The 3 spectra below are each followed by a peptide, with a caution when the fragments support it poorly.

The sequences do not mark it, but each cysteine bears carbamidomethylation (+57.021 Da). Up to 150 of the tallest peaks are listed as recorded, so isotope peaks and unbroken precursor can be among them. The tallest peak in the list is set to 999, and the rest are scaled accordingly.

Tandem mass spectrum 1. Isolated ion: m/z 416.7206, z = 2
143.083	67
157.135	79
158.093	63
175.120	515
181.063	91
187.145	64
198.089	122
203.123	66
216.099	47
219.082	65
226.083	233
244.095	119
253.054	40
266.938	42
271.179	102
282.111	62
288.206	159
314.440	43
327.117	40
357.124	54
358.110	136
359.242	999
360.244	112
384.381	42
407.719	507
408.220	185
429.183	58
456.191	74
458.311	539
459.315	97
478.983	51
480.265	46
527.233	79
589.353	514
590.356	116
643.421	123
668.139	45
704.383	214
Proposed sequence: DQVMALR
Est. probability: 0.35
Could also be: DQMVALR, probability 0.10; QDVMALR, probability 0.05; something unlisted, probability 0.50
Two adjacent residues could be the other way round.
Peak identities (top candidate): 175.120 (y1) | 288.206 (y2) | 359.242 (y3) | 589.353 (y5) | 244.095 (b2) | 158.093 (y1-NH3) | 271.179 (y2-NH3) | 226.083 (b2-H2O) | 456.191 (b4-H2O) | 527.233 (b5-H2O) | 216.099 (a2) | 407.719 (p-H2O²⁺) | 360.244 (y3 isotope) | 408.220 (p-H2O²⁺ isotope) | 590.356 (y5 isotope)

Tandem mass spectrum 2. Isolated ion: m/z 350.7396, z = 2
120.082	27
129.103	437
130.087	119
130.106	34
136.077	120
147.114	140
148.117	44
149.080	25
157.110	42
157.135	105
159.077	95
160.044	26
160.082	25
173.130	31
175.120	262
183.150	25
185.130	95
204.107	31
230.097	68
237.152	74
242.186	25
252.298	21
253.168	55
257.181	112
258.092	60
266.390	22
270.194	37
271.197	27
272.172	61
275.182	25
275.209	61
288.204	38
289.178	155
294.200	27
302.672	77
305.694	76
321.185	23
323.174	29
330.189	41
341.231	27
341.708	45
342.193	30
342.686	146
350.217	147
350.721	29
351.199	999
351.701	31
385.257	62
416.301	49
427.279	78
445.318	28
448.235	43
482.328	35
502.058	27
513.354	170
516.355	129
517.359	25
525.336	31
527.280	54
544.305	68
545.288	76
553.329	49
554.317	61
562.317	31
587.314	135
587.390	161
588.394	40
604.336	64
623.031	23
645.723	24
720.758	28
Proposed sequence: unidentified

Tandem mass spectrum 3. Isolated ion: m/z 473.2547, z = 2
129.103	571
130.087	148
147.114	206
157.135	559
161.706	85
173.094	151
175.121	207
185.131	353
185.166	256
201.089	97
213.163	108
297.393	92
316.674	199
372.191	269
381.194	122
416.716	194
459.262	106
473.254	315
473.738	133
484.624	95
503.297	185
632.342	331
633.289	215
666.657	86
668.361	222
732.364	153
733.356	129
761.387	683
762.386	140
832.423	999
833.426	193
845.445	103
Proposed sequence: no confident match

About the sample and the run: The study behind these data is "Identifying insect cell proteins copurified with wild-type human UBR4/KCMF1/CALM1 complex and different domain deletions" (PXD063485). Species: Trichoplusia ni. The sample: strain: High Five cells; material: purified recombinant human UBR4/KCMF1/CALM1 complex with copurified insect proteins; extract: HisTrap affinity and size-exclusion purification. Digestion enzyme: trypsin. Mass spectrometer: Orbitrap Exploris 480. Fragmentation method: HCD.